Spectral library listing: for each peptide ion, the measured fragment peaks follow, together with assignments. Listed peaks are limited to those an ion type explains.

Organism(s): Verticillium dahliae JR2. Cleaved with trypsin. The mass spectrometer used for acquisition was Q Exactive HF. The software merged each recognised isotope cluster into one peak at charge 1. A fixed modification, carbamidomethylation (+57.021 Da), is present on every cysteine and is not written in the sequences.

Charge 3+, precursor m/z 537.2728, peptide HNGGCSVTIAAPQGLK
129.103, 29% (y1-H2O)
130.087, 9% (y1-NH3)
147.113, 23% (y1)
183.113, 16% (int. VT-H2O)
187.144, 44% (int. TI-CO)
201.124, 13% (int. VT)
215.139, 11% (int. TI)
226.118, 13% (int. PQ)
252.108, 16% (b2)
283.139, 15% (int. PQG)
317.219, 21% (y3)
396.223, 11% (int. PQGL)
407.169, 11% (b8^2+)
526.183, 18% (b5)
542.331, 95% (y5)
595.203, 41% (b6-H2O)
613.219, 38% (b6)
613.365, 46% (y6)
684.405, 100% (y7)
712.286, 12% (b7)
795.320, 71% (b8-H2O)
797.491, 26% (y8)
813.333, 17% (b8)
898.536, 39% (y9)
Estimated probability: 99%

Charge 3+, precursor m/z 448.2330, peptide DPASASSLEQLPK
102.055, 17% (E immonium)
129.102, 29% (y1-H2O)
130.086, 13% (y1-NH3)
141.102, 8% (int. PA-CO)
147.113, 27% (y1)
159.076, 9% (int. AS)
169.097, 10% (int. PA)
173.128, 20% (int. SL-CO)
185.092, 14% (a2)
201.124, 11% (int. SL)
213.086, 10% (b2)
226.155, 15% (y2-H2O)
240.097, 8% (int. EQ-H2O)
244.165, 100% (y2)
258.108, 10% (int. EQ)
284.124, 19% (b3)
353.143, 12% (b4-H2O)
357.250, 15% (y3)
424.182, 23% (b5-H2O)
442.192, 9% (b5)
468.281, 10% (y4-NH3)
485.307, 17% (y4)
511.212, 14% (b6-H2O)
596.340, 18% (y5-H2O)
598.248, 11% (b7-H2O)
614.350, 46% (y5)
727.431, 7% (y6)
Estimated probability: 99%